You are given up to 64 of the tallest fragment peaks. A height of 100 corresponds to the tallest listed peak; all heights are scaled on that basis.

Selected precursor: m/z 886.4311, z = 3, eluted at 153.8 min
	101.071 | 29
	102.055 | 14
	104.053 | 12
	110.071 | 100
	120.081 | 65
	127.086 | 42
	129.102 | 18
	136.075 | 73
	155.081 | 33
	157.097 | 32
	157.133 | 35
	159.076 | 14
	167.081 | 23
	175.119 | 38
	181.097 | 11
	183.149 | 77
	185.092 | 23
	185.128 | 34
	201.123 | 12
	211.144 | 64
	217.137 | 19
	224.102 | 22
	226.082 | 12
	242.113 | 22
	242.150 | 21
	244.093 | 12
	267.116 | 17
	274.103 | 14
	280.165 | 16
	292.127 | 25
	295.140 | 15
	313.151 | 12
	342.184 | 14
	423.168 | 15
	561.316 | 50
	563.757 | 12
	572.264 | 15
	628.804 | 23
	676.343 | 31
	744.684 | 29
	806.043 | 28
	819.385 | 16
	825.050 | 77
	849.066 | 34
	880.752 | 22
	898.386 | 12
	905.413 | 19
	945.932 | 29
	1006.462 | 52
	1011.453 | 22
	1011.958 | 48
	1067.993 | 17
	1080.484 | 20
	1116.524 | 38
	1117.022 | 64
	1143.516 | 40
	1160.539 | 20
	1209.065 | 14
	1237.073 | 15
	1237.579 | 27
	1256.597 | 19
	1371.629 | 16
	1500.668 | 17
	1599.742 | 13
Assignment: IAGPSPIMYQVEDIHTNDDLC[+57.0215]IR 99%
Calculated mass: 2656.2625 Da
Precursor mass error: +3.4 ppm
Matched intensity: 79%
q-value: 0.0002
Observed mass: 2656.271 Da
Assignments: y1 (175.119) | y4 (561.316) | y5 (676.343) | y7 (905.413) | y8 (1006.462) | y9 (1143.516) | y9 2+ (572.264) | y10 (1256.597) | y10 2+ (628.804) | y11 (1371.629) | y12 (1500.668) | y13 (1599.742) | y15 2+ (945.932) | y16 2+ (1011.453) | y17 2+ (1067.993) | y18 2+ (1116.524) | y20 3+ (806.043) | y21 2+ (1237.073) | y21 3+ (825.050) | b2 (185.128) | b3 (242.150) | a2 (157.133) | p-NH3 3+ (880.752) | int GP-CO (127.086) | int GP (155.081) | int PS-CO (157.097) | int PS-H2O (167.081) | int PI-CO (183.149) | int PS (185.092) | int PI (211.144) | int GPS-H2O (224.102) | int GPS (242.113) | int YQ (292.127) | int AGPS (313.151) | int PIM (342.184) | int MYQ (423.168) | Q immonium (101.071) | E immonium (102.055) | M immonium (104.053) | H immonium (110.071) | Y immonium (136.075) | y16 2+ M+1 (1011.958) | y18 2+ M+1 (1117.022) | y21 2+ M+1 (1237.579)

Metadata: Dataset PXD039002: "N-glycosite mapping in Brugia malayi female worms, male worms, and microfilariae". The origin of the sample is Brugia malayi. Sample conditions: material: whole worms; time: adult male; treatment: PNGase F deglycosylation in 18O water; extract: total tryptic peptides (no enrichment). Cleavage enzyme: trypsin. Spectra were acquired on Q Exactive.